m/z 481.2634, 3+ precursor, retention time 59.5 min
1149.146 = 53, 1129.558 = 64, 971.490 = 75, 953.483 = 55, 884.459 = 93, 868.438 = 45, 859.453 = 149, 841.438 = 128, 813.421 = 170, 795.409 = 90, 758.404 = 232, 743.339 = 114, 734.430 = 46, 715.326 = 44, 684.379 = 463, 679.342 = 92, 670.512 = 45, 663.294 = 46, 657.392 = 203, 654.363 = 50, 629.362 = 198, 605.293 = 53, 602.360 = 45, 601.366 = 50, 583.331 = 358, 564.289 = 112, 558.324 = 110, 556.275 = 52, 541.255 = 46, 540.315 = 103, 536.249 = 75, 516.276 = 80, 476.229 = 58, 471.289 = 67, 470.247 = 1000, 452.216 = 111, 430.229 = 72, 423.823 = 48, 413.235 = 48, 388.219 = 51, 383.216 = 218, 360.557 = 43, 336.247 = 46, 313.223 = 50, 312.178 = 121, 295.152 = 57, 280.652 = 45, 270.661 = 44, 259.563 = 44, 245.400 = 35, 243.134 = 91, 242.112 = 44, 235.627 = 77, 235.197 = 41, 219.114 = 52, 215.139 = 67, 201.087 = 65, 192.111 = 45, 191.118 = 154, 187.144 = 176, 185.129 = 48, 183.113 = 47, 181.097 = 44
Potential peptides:
- KALSASAETLSAHR (firm)
Modifications: none | Theoretical neutral mass: 1440.7685 Da | Precursor error: -0.1 ppm | Intensity explained: 68% | Bonds covered: 9 of 13 | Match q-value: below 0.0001 | Taxon: Chlorobaculum tepidum | Neutral mass: 1440.768 Da
Peak assignments:
183.113  b2-NH3
185.129  internal-AL
187.144  internal-TL-CO
192.111  y3^2
201.087  internal-AE
215.139  internal-TL
235.627  y4^2
270.661  b6-H2O^2
295.152  y2-NH3
312.178  y2
313.223  b3
383.216  y3
430.229  b9^2
470.247  y4
471.289  b5
540.315  b6-H2O
556.275  y11-H2O^2
558.324  b6
583.331  y5
601.366  a7
629.362  b7
684.379  y6
758.404  b8
795.409  y7-H2O
813.421  y7
841.438  b9-H2O
859.453  b9
884.459  y8
953.483  y9-H2O
971.490  y9
1129.558  y11

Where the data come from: Sample species: Chlorobaculum tepidum TLS. The sample: material: whole cell lysate; time: 20 hours post incubation. Proteins were proteolysed with trypsin. MS/MS fragmentation: HCD.